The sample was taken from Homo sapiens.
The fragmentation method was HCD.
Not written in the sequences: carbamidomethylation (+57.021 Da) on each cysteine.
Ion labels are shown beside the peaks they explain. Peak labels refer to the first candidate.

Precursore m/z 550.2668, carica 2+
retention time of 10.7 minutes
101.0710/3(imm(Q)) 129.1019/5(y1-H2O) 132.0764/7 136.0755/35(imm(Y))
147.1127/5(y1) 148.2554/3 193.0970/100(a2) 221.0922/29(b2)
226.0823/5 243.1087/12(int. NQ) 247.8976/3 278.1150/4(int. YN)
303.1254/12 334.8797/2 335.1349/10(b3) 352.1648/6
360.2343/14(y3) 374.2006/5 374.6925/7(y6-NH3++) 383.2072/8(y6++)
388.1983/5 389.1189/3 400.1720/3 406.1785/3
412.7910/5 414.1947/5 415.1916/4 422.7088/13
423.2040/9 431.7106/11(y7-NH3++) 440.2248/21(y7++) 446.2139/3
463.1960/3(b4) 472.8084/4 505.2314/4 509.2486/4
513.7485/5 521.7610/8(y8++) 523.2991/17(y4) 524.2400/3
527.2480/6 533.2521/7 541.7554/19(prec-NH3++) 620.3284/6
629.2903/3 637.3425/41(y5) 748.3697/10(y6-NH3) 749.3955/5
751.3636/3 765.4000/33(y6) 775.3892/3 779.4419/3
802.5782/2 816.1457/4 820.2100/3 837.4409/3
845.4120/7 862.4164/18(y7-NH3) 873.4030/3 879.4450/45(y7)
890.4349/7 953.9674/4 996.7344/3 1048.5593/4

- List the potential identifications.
  GYNQNYGRK (confidence 0.99)

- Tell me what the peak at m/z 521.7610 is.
  It is y8++ at m/z 521.7610: the last 8 residues (YNQNYGRK), charge 2+.

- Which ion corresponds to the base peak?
  The m/z 193.0970 peak is a2, meaning the first 2 residues (GY), charge 1+, minus CO.